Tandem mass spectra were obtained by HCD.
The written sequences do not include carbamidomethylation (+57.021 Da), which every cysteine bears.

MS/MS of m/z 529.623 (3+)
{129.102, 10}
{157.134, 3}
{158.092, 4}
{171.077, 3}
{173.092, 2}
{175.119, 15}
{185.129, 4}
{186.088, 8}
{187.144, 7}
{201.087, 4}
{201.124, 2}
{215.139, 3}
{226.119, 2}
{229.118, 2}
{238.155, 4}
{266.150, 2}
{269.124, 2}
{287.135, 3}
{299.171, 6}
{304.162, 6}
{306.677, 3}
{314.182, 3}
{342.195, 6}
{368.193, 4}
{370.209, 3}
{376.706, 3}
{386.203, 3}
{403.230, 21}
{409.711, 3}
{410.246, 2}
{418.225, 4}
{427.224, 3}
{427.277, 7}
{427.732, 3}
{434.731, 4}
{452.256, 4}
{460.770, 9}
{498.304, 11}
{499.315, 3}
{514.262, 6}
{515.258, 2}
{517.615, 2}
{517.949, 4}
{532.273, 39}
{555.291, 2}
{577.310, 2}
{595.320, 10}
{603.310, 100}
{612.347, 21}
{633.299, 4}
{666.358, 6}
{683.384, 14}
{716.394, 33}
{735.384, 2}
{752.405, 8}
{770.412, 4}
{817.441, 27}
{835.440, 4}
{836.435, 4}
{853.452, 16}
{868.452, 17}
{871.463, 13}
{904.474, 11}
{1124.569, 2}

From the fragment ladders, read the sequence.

A precursor at m/z 529.623 with charge 3+ means a neutral mass of 1585.847 Da.

Beginning at water plus a proton (19.018), read the y ions from the C-terminus:
y1 175.119: +156.101 = R
y2 304.162: +129.043 = E
y3 403.230: +99.068 = V
y4 532.273: +129.043 = E
y5 603.310: +71.037 = A
y6 716.394: +113.084 = L/I
y7 817.441: +101.047 = T
y8 904.474: +87.033 = S
Delta mass, final y ion to intact peptide (MH+): 682.38 = a stretch of undetermined residues

b ions in order from the N-terminus, measured from a proton (1.007):
b ion 314.182: +313.175 = a stretch of undetermined residues
b ion 498.304: +184.122 = perhaps A + L/I (order unknown)
b ion 612.347: +114.043 = N
b ion 683.384: +71.037 = A
b ion 770.412: +87.028 = S
b ion 871.463: +101.051 = T

These steps get as far as (313.175 Da)(184.122 Da)NASTLAEVER, leaving the gaps open. Leu and Ile weigh the same, so both are written L.

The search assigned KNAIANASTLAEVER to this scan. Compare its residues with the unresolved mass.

313.175: KNA, 313.175 by calculation
184.122: IA, 184.121 by calculation
Total: 1585.842 Da calculated, 1585.847 Da from the precursor.

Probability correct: 99%
Interpreted peaks: {"int. AI-CO": 157.134, "y1-NH3+": 158.092, "int. AE-CO": 173.092, "y1+": 175.119, "int. AI": 185.129, "int. NA": 186.088, "int. TL-CO": 187.144, "int. AE": 201.087, "int. EV-CO": 201.124, "int. TL": 215.139, "b2-NH3+": 226.119, "int. EV": 229.118, "y2-NH3+": 287.135, "int. NAI": 299.171, "y2+": 304.162, "b6++": 306.677, "b3+": 314.182, "b7++": 342.195, "int. NAIA": 370.209, "b8-H2O++": 376.706, "y3-NH3+": 386.203, "y3+": 403.230, "b5+": 498.304, "y4-H2O+": 514.262, "y4+": 532.273, "b6-NH3+": 595.320, "y5+": 603.310, "b6+": 612.347, "b7-NH3+": 666.358, "b7+": 683.384, "y6+": 716.394, "b8-H2O+": 752.405, "b8+": 770.412, "y7+": 817.441, "b9-H2O+": 853.452, "b9+": 871.463, "y8+": 904.474}